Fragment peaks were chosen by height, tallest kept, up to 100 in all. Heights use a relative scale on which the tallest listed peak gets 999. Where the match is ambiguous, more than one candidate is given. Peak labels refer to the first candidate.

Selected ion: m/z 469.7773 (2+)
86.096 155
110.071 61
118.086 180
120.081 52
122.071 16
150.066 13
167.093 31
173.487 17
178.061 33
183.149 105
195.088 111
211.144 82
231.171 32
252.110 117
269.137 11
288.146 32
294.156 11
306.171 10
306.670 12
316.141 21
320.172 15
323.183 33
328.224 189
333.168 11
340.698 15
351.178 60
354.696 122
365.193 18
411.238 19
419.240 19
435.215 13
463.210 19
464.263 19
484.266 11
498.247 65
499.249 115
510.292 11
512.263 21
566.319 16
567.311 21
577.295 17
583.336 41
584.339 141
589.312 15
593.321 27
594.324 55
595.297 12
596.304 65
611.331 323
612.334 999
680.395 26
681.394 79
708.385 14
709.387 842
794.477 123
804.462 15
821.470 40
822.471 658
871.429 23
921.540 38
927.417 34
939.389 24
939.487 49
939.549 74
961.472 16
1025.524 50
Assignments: 118.086 y1 +V | 231.171 y2 +L | 328.224 y3 +P | 195.088 b2 +GH | 252.110 b3 +G | 351.178 b4 +V | 498.247 b5 +F | 611.331 b6 +L | 306.171 b6++ | 708.385 b7 +P | 354.696 b7++ | 821.470 b8 +L | 411.238 b8++ | 333.168 b4-H2O | 593.321 b6-H2O | 167.093 a2 | 323.183 a4 | 583.336 a6 | 294.156 internal-HGV | 86.096 immonium L/I | 110.071 immonium H | 120.081 immonium F
Rank 1: GHGVFLPLV 99%
Modified residues: none | Elemental formula: C46H71N11O10 | Precursor mass error: +1.6 ppm | Explained intensity: 30% | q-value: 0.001 | Protein: Sushi domain-containing protein 6 (SUSD6, Q92537) | Location: 20-28 | Order taken from the database: G1-H2

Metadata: Biological source: Homo sapiens. The sample: run type: fraction series; strain: SK-N-MC expressing HLA-A*02:01; material: cells; health: Ewing sarcoma; treatment: untreated; extract: HLA class I peptides (bb7.2 immunoprecipitation); fraction: 6. Peptides analyzed as is, no protease digest. Data acquired on Orbitrap Fusion.